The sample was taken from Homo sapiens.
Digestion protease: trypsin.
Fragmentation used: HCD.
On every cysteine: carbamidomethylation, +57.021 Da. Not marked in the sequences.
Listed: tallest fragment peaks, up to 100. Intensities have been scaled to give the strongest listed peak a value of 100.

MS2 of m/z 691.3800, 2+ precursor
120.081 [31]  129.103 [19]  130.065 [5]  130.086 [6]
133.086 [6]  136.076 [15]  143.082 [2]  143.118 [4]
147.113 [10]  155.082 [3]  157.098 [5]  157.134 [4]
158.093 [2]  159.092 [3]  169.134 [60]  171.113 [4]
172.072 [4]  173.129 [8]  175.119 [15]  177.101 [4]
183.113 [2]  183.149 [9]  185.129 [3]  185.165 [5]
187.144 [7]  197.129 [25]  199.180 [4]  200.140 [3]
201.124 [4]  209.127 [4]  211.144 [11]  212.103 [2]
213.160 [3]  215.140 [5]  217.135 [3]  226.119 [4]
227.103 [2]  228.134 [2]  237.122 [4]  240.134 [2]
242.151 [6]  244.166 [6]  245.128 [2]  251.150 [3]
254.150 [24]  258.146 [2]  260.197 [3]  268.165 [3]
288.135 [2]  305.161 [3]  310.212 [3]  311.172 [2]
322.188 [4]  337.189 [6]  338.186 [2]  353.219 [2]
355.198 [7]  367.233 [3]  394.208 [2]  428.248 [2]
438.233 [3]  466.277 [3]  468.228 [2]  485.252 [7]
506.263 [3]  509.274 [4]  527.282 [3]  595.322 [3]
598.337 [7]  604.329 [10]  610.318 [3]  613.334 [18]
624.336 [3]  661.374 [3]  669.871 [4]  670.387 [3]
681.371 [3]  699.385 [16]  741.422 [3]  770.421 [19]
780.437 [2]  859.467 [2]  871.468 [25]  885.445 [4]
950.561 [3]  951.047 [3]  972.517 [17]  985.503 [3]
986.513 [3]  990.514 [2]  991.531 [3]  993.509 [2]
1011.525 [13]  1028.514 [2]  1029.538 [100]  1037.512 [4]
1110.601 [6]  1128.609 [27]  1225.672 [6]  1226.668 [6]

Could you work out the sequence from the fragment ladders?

The 2+ precursor ion, m/z 691.3800, has neutral mass 1380.745 Da.

y fragments, read from the C-terminus, starting with one water and one proton (19.018):
y1 175.119: +156.101 = R
y2 322.188: +147.069 = F
y3 485.252: +163.064 = Y
y4 598.337: +113.085 = L/I
y5 699.385: +101.048 = T
y6 770.421: +71.036 = A
y7 871.468: +101.047 = T
y8 972.517: +101.049 = T
y9 1029.538: +57.021 = G
y10 1128.609: +99.071 = V
Last y ion to MH+: 253.14 = a gap, perhaps P + R

The b ladder begins at 1.007 (a proton) and is read from the N-terminus:
b? 157.098: +156.091 = a gap, perhaps R, or G + V
b? 254.150: +97.052 = P
b? 353.219: +99.069 = V

The steps fix [156.091]PVGTTATLYFR, where a mass stands for residues that they leave open. Any L could be I.

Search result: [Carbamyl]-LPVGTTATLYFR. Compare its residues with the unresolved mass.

156.091 = [Carbamyl]-L (calculated 156.090)
Total: 1380.740 Da calculated, 1380.745 Da from the precursor.

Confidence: 99%
Ions assigned: 175.119 is y1; 322.188 is y2; 485.252 is y3; 598.337 is y4; 699.385 is y5; 770.421 is y6; 871.468 is y7; 972.517 is y8; 1029.538 is y9; 1128.609 is y10; 613.334 is y11²⁺; 157.098 is b1; 254.150 is b2; 353.219 is b3; 158.093 is y1-NH3; 305.161 is y2-NH3; 468.228 is y3-NH3; 681.371 is y5-H2O; 1011.525 is y9-H2O; 506.263 is y9-H2O²⁺; 1110.601 is y10-H2O; 604.329 is y11-H2O²⁺; 129.103 is a1; 169.134 is int PV-CO; 187.144 is int TL-CO; 197.129 is int PV; 215.140 is int TL; 240.134 is int VGT-H2O; 258.146 is int VGT; 355.198 is int PVGT; 527.282 is int PVGTTA; 120.081 is imm F; 136.076 is imm Y